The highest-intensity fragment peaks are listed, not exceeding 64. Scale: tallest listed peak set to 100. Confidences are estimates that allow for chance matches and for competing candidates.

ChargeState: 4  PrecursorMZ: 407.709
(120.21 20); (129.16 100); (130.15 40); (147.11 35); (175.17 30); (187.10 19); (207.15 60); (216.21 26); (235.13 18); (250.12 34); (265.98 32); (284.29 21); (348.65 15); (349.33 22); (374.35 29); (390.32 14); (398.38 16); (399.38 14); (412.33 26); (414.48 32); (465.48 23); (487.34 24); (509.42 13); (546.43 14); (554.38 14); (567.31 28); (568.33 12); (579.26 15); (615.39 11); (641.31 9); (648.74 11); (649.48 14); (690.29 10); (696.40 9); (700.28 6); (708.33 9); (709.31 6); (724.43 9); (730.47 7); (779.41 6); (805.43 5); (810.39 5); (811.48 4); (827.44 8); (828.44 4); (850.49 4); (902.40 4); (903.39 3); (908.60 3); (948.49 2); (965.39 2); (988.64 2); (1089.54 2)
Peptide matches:
  VSKPKWPPEDDVCK [confident, 99%]
Calculated mass: 1626.8076 Da
Source protein: LIM domain and actin-binding protein 1 (Lima1, Q9ERG0)
Residues: 549-562
Species: Mus musculus
Measured neutral mass: 1626.807 Da
Marked peaks:
y1-H2O+	129.16
y1+	147.11
y2+	250.12
y3++	175.17
b4+ or b7++	412.33
y3+	349.33
b2+	187.10
y5+	579.26
y6-H2O+ or b12++	690.29
y6+	708.33
y8+	902.40
y8+ 13C	903.39

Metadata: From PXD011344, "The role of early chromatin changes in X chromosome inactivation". The biological source of the sample is Mus musculus. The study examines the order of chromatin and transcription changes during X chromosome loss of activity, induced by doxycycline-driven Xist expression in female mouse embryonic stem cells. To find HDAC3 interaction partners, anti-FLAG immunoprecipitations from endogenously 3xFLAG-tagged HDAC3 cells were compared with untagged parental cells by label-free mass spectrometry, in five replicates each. Nuclear extracts, anti-FLAG M2 magnetic bead IP, on-bead trypsin/LysC digestion, C18 StageTip desalting; nano-LC on 50 cm C18 column, 100 min gradient, Orbitrap Fusion with HCD fragmentation and ion trap MS2; label-free quantification. Sample conditions: strain: TX1072 female embryonic stem cell line or derived clone; material: embryonic stem cell nuclear extract; extract: anti-FLAG immunoprecipitation, on-bead digest. Protein digestion was performed with trypsin. Fragment spectra were generated by HCD and measured on Orbitrap Fusion. Fragment masses are of low resolution, good to about 0.5 m/z.